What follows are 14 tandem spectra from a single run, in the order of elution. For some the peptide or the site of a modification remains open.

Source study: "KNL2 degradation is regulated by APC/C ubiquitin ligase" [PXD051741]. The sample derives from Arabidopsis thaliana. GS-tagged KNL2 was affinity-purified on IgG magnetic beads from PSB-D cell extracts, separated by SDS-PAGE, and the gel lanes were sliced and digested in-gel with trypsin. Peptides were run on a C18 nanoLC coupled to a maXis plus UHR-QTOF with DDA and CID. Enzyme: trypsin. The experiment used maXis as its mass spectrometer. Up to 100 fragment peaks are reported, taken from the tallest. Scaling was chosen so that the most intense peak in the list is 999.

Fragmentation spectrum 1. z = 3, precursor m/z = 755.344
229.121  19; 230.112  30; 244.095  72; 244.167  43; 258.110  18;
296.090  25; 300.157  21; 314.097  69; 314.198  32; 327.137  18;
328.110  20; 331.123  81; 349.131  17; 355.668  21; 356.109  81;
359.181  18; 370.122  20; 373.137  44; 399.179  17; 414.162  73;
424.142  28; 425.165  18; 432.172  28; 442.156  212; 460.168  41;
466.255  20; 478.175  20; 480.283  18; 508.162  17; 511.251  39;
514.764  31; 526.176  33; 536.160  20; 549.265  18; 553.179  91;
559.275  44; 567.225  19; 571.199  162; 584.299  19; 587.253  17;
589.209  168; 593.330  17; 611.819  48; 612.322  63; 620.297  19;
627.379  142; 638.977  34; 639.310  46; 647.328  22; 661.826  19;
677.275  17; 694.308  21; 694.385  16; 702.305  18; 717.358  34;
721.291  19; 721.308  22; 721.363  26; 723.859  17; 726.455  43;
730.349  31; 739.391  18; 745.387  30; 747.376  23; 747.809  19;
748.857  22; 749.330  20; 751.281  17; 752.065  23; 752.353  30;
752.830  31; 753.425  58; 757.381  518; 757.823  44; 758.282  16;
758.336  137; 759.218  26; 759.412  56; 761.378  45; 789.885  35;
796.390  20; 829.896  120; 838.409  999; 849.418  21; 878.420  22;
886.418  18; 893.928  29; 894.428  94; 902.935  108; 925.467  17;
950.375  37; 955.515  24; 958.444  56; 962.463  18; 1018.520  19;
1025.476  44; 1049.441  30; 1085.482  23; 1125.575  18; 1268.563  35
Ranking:
* ESDQEPGSNNNHNDVPEIIR | 90%
Monoisotopic mass: 2263.0101 Da | Share of listed intensity explained: 49% | Bond coverage: 7 of 19 | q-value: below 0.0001 | Stretches of unproven order: E1-Q4, S8-H12, N13-D14, P16-R20
Interpreted peaks: y5 = 627.379, y5 2+ = 314.198, y6 = 726.455, y8 = 955.515, y13 2+ = 761.378, y14 2+ = 789.885, y15 2+ = 838.409, y16 2+ = 902.935, b4 = 460.168, b5 = 589.209, y15-NH3 2+ = 829.896, y16-H2O 2+ = 893.928, y16-NH3 2+ = 894.428, y17-NH3 2+ = 958.444, b3-H2O = 314.097, b4-H2O = 442.156, b5-H2O = 571.199, a4 = 432.172, parent-H2O 3+ = 749.330, int. QE-CO = 230.112, int. DQ = 244.095, int. QE = 258.110, int. SDQ = 331.123, int. DQE = 373.137

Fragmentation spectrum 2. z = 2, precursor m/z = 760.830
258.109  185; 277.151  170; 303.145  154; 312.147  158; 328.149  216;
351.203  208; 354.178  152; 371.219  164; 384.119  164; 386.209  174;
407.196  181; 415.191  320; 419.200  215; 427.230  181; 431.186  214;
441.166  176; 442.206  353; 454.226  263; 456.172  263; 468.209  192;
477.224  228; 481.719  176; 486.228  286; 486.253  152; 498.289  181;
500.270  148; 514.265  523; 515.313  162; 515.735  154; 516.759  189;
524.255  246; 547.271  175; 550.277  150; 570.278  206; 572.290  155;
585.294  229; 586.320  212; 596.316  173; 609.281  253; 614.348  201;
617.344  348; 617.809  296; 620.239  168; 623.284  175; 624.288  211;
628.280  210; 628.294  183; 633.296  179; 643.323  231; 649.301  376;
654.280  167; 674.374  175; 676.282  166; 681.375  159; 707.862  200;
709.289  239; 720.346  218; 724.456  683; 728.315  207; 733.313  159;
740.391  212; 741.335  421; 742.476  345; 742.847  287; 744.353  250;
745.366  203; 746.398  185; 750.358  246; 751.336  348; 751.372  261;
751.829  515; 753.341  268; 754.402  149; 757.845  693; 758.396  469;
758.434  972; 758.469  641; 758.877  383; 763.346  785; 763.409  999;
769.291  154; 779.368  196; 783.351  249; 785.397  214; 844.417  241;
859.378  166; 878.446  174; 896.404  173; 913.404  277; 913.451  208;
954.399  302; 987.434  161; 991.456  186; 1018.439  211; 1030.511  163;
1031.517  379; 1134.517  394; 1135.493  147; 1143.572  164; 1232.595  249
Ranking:
* QEEDDETGIDIEK | 25%
Interpreted peaks: y5 = 617.344, y6 = 674.374, y10 = 1134.517, b2 = 258.109, y4-H2O = 486.253, y7-NH3 = 758.396, y11-H2O 2+ = 623.284, parent-H2O 2+ = 751.829

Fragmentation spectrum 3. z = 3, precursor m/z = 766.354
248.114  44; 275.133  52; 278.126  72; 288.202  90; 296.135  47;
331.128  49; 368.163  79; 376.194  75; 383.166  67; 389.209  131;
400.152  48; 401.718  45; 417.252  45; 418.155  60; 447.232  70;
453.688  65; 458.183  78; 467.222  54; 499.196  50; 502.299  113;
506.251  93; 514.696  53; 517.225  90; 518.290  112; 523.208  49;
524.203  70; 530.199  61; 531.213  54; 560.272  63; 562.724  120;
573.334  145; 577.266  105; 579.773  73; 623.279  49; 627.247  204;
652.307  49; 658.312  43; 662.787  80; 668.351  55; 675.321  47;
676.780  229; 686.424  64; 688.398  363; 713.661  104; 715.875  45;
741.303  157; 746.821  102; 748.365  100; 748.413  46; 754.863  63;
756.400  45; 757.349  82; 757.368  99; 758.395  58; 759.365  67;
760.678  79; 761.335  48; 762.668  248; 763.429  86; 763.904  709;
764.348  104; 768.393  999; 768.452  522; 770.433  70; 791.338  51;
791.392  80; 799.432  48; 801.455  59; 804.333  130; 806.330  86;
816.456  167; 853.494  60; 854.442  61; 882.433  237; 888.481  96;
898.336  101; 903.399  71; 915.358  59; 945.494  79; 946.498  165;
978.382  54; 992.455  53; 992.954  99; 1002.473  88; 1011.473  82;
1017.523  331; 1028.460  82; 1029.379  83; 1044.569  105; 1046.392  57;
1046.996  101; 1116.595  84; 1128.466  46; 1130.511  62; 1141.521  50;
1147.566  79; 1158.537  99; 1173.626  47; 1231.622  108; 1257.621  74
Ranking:
* SAHSPSSHDAM[+15.9949]EVEQGLTELR | 99%
Monoisotopic mass: 2296.0390 Da | Share of listed intensity explained: 23% | Bond coverage: 13 of 20 | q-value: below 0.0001 | Stretches of unproven order: S1-A2, P5-H8, A10-M11, G16-L17, L20-R21
Interpreted peaks: y2 = 288.202, y3 = 417.252, y4 = 518.290, y6 = 688.398, y7 = 816.456, y8 = 945.494, y9 = 1044.569, y10 = 1173.626, y19 3+ = 713.661, b3 = 296.135, b4 = 383.166, b8 = 791.338, b9 2+ = 453.688, b11 2+ = 562.724, b12 2+ = 627.247, b13 2+ = 676.780, b14 2+ = 741.303, y7-NH3 = 799.432, y11-NH3 2+ = 652.307, y18-H2O 2+ = 992.455, y18-NH3 2+ = 992.954, b3-H2O = 278.126, parent-NH3 3+ = 760.678

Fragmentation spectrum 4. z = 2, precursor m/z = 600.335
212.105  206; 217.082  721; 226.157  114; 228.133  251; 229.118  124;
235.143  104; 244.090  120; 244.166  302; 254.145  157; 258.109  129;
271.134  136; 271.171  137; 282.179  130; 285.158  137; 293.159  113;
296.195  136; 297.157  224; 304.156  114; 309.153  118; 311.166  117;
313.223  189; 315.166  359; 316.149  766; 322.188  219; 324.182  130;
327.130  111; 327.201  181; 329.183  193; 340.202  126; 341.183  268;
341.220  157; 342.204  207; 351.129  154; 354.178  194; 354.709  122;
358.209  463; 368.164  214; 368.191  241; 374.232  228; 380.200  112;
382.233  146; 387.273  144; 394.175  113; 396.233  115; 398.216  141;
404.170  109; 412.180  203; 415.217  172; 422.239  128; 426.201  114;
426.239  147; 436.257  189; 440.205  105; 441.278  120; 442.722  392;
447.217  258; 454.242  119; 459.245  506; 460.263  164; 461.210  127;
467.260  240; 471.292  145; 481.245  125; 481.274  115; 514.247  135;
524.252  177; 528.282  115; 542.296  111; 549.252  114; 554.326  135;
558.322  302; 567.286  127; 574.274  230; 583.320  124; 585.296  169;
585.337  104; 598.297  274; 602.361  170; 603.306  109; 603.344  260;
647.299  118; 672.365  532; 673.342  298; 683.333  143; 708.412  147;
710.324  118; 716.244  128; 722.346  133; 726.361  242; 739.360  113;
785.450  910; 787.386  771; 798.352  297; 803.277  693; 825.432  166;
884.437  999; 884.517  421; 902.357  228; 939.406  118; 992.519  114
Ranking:
* SEVVLNSLNPK | 99%
Monoisotopic mass: 1198.6558 Da | Share of listed intensity explained: 28% | Bond coverage: 8 of 10 | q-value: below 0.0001 | Stretches of unproven order: S1-E2, P10-K11
Interpreted peaks: y2 = 244.166, y3 = 358.209, y4 = 471.292, y5 = 558.322, y6 = 672.365, y7 = 785.450, y8 = 884.517, b2 = 217.082, b3 = 316.149, b4 = 415.217, y2-H2O = 226.157, y3-NH3 = 341.183, b8-NH3 = 825.432, int. LNS-H2O = 297.157, int. LNS = 315.166, int. VLN = 327.201

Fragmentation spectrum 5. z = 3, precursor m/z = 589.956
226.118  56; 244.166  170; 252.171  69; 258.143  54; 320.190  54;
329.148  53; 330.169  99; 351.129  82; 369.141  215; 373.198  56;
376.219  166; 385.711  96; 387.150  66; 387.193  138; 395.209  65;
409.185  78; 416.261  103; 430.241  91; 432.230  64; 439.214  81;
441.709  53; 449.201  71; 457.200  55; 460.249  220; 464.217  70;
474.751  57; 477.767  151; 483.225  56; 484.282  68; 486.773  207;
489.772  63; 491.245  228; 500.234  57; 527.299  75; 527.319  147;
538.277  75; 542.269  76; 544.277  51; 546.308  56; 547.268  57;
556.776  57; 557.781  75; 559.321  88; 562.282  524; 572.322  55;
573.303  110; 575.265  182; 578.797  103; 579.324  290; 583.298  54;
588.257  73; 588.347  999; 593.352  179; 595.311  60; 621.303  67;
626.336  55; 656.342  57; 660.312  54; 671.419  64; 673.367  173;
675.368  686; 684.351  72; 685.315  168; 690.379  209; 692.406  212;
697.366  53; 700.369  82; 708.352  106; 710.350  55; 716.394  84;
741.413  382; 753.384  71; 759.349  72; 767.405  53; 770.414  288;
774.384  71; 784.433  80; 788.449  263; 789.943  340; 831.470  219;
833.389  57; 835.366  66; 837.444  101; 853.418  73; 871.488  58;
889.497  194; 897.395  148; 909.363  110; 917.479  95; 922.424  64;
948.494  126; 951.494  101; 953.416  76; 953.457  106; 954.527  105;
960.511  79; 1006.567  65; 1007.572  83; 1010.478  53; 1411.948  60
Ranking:
* KLGIDYFNNQESDPK | 90%
Monoisotopic mass: 1766.8475 Da | Share of listed intensity explained: 11% | Bond coverage: 6 of 14 | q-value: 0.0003 | Stretches of unproven order: K1-D5, N9-Q10, E11-D13, P14-K15
Interpreted peaks: y2 = 244.166, y5 = 575.265, y7 2+ = 409.185, b5 = 527.319, b6 = 690.379, b7 = 837.444, b8 = 951.494, y6-H2O = 685.315, y8-H2O 2+ = 457.200, b6-NH3 = 673.367

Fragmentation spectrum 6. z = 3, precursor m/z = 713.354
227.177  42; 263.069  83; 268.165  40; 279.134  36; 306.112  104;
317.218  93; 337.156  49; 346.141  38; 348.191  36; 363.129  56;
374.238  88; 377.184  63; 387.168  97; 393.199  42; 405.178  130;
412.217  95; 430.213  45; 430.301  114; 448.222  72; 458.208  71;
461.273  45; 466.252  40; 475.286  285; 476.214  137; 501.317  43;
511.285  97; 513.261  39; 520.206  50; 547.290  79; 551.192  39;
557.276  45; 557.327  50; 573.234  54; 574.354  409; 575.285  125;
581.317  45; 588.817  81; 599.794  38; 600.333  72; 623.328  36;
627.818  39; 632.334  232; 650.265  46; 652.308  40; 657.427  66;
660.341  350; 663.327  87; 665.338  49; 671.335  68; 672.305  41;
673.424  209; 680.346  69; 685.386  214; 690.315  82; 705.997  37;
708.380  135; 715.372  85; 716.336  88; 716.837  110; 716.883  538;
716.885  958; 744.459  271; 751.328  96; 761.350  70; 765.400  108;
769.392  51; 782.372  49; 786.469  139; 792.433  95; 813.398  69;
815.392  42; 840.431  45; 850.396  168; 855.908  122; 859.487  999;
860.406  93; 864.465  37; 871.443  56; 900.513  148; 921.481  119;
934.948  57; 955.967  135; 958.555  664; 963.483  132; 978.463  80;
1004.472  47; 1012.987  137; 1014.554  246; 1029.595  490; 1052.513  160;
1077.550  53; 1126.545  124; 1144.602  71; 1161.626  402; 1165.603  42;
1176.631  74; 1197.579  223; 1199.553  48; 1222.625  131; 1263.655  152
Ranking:
* INSLFYGHEDGLQLQEFK | 90%
Monoisotopic mass: 2137.0480 Da | Share of listed intensity explained: 6% | Bond coverage: 6 of 17 | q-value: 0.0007 | Stretches of unproven order: S3-L4, Y6-E9, D10-L12, Q13-K18
Interpreted peaks: y6 = 792.433, y9 = 1077.550, y13 2+ = 782.372, y14 2+ = 855.908, y16 2+ = 955.967, y17 2+ = 1012.987, y11-H2O 2+ = 663.327, y17-NH3 2+ = 1004.472

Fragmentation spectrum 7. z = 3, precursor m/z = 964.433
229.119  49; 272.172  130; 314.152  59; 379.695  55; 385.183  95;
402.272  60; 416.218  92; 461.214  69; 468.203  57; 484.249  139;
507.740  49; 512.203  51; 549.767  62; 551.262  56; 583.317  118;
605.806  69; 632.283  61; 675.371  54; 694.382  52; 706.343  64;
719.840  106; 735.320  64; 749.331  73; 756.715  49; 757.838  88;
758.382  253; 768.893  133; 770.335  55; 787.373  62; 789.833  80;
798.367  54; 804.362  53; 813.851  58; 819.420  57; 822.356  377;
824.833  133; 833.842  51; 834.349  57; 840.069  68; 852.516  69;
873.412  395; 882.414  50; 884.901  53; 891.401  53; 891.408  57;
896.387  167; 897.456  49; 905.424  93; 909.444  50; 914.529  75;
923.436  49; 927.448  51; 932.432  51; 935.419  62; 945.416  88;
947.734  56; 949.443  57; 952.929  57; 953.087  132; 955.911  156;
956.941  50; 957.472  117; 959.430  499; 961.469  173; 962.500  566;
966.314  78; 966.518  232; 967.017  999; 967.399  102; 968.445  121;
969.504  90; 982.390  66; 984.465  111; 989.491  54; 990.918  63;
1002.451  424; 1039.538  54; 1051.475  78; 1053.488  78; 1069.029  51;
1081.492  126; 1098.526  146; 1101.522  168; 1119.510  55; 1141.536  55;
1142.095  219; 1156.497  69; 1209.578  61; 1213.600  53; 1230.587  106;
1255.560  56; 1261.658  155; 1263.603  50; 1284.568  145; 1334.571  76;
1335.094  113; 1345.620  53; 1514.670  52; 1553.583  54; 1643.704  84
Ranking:
* VIVMDHNNETMTEEFVEDPM[+15.9949]EIPR | 90%
Monoisotopic mass: 2890.2823 Da | Share of listed intensity explained: 25% | Bond coverage: 9 of 23 | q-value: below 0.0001 | Stretches of unproven order: V1-N8, E9-M11, T12-E13, P19-I22, P23-R24
Interpreted peaks: y2 = 272.172, y6 = 758.382, y6 2+ = 379.695, y7 = 873.412, y8 = 1002.451, y9 = 1101.522, y9 2+ = 551.262, y13 2+ = 804.362, b8 = 923.436, b11 = 1284.568, b13 = 1514.670, b13 2+ = 757.838, b14 = 1643.704, b14 2+ = 822.356, b16 2+ = 945.416, y6-CH4SO = 694.382, y10-H2O = 1230.587, b8-H2O = 905.424, b13-NH3 2+ = 749.331, b14-NH3 2+ = 813.851

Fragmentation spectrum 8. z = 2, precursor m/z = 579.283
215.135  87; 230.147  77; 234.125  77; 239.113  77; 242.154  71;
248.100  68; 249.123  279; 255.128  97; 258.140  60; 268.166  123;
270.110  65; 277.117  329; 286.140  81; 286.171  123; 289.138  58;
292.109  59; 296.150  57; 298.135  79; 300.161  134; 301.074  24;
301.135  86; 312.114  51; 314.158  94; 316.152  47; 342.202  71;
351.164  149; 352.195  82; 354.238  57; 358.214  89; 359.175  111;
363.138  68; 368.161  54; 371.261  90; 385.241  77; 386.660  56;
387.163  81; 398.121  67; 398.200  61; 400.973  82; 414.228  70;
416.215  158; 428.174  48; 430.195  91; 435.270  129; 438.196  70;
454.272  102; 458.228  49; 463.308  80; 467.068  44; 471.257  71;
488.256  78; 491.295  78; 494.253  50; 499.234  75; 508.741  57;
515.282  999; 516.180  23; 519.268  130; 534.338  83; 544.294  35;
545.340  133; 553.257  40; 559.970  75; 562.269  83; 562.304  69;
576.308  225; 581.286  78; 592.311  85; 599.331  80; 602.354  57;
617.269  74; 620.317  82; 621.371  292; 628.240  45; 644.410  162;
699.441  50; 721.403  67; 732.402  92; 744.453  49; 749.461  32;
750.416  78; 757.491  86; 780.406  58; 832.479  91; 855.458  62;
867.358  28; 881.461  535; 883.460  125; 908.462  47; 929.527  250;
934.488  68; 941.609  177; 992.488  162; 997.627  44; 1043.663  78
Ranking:
* FEMESVFLR | 75%
Interpreted peaks: y3 = 435.270, y4 = 534.338, y5 = 621.371, y6 = 750.416, y7 = 881.461, b2 = 277.117, y6-H2O = 732.402, y8-H2O = 992.488, a2 = 249.123, int. ESV = 316.152

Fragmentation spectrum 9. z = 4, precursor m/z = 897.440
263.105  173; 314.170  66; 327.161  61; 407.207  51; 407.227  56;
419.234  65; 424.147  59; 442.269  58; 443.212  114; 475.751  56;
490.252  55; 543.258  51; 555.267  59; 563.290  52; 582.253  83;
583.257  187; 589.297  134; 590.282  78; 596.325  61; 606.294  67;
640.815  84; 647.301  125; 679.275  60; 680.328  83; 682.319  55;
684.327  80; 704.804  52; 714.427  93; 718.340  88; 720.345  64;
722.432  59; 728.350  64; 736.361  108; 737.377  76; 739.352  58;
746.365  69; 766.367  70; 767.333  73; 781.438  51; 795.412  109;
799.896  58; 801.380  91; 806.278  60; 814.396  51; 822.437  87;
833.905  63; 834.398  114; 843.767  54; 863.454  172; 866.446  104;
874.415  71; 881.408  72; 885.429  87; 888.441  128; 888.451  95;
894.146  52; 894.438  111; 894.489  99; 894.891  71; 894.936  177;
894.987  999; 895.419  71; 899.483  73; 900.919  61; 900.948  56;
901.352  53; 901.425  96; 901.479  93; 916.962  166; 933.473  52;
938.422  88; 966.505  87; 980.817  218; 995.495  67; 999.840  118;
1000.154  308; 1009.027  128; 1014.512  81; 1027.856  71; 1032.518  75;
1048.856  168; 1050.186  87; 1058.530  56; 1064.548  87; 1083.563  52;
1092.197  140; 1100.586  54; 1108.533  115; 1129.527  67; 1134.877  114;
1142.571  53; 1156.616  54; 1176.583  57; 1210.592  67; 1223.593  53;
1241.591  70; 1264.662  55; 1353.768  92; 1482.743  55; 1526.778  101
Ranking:
* LAEEFGPEWAM[+15.9949]QHLVPQVLDMVNNPHYLHR | 90%
Monoisotopic mass: 3585.7286 Da | Share of listed intensity explained: 18% | Bond coverage: 9 of 29 | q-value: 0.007 | Stretches of unproven order: L1-A2, P7-L14, P16-D20, M21-N24, P25-R30
Interpreted peaks: y6 = 822.437, y10 2+ = 640.815, y15 2+ = 916.962, y16 2+ = 966.505, y24 3+ = 980.817, y25 3+ = 999.840, y26 3+ = 1048.856, y28 3+ = 1134.877, b3 = 314.170, b4 = 443.212, b5 = 590.282, b6 = 647.301, y12-NH3 2+ = 746.365, y13-H2O 2+ = 795.412, y17-NH3 2+ = 1014.512, b21-H2O 2+ = 1210.592

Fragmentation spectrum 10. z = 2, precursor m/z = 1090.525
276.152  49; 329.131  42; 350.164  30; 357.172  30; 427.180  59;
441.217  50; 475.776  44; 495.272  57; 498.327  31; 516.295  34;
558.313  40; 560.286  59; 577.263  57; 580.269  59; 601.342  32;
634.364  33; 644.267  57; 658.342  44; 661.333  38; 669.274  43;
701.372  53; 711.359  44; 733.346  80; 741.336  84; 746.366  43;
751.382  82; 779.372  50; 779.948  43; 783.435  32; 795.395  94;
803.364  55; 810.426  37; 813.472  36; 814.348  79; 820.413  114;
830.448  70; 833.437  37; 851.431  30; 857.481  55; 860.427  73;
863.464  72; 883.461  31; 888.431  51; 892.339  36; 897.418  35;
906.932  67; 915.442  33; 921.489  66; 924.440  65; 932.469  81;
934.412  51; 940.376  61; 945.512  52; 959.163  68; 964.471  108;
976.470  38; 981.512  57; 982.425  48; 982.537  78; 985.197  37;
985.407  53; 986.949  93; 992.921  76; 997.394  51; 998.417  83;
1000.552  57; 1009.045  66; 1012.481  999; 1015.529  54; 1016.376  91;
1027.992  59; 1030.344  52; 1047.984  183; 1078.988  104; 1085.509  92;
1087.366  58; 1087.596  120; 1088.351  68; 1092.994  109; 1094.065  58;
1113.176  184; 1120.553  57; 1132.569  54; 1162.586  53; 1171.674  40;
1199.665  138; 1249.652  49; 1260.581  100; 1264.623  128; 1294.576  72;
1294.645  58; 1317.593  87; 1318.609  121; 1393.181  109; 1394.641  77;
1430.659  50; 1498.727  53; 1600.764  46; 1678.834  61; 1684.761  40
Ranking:
* GVPNPDGIIGPDPFYFGFDR | 90%
Monoisotopic mass: 2179.0375 Da | Share of listed intensity explained: 23% | Bond coverage: 7 of 19 | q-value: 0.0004 | Stretches of unproven order: G1-V2, P3-N4, P5-D6, G7-I8, P11-D12, P13-R20
Interpreted peaks: y10 = 1260.581, y11 = 1317.593, y12 = 1430.659, y14 = 1600.764, y16 2+ = 906.932, y18 2+ = 1012.481, b6 = 580.269, b9 = 863.464, b12 = 1132.569, y7-NH3 = 934.412, b8-NH3 = 733.346

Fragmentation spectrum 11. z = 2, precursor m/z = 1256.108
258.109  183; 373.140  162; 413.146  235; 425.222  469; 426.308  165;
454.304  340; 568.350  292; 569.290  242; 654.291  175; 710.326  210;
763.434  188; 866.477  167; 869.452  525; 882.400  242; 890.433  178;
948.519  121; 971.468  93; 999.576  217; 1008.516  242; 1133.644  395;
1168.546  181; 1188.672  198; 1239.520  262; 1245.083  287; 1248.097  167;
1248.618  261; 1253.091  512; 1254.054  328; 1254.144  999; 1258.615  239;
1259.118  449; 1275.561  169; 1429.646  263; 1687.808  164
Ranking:
* LLNINGNFISEEGIDEVNDMFK | 90%
Monoisotopic mass: 2510.1999 Da | Share of listed intensity explained: 26% | Bond coverage: 6 of 21 | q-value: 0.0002 | Stretches of unproven order: L1-I4, G6-I9, S10-D15, E16-V17, N18-D19, M20-K22
Interpreted peaks: y3 = 425.222, y5 = 654.291, y7 = 882.400, b4 = 454.304, b5 = 568.350, b9 = 999.576, b8-NH3 = 869.452, a4 = 426.308

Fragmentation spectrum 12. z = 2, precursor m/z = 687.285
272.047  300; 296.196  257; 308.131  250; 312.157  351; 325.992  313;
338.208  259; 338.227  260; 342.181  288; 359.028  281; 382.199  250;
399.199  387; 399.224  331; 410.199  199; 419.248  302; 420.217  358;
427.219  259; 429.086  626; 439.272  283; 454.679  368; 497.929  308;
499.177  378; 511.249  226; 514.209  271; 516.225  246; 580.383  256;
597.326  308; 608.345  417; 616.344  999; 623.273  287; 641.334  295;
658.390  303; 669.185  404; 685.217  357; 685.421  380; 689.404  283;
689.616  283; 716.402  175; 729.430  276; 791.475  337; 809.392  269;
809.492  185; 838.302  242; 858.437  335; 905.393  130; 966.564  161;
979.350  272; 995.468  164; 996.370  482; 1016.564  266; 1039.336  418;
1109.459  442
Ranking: unknown

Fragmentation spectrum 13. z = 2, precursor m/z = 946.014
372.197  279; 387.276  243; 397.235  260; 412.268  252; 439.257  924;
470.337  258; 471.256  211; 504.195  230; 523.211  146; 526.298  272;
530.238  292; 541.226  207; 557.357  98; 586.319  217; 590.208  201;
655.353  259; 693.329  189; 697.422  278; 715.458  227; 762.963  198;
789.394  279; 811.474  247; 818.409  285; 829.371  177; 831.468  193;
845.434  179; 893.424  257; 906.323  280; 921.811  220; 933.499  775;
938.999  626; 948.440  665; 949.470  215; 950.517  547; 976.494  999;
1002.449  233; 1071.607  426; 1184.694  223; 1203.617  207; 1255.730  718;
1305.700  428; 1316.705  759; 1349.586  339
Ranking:
* [-17.0265]-QTLLFSATLPSALAEFAK | 60%
Interpreted peaks: y9 = 933.499, y13 = 1305.700, b4 = 439.257, b5 = 586.319, b8 = 845.434, y16-NH3 2+ = 831.468

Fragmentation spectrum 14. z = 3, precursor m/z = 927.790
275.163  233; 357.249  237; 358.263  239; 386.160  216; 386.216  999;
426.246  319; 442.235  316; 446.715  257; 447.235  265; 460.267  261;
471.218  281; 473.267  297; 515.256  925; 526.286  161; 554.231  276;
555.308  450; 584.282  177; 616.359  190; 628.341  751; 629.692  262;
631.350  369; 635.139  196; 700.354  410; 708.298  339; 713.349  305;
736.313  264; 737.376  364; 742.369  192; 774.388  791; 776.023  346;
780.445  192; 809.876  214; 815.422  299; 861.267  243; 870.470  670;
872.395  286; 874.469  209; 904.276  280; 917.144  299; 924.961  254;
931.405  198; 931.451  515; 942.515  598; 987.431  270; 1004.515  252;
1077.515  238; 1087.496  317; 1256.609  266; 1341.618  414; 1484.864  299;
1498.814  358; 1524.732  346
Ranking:
* LESLQEGDDPSGLLAEWAELLEPNR | 90%
Monoisotopic mass: 2780.3505 Da | Share of listed intensity explained: 28% | Bond coverage: 9 of 24 | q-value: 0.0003 | Stretches of unproven order: L1-E6, G7-D8, P10-L13, L14-A15, E16-A18, E19-L20, P23-R25
Interpreted peaks: y3 = 386.216, y4 = 515.256, y5 = 628.341, y7 = 870.470, y10 = 1256.609, b6 = 700.354, b8 = 872.395, b9 = 987.431, b13 = 1341.618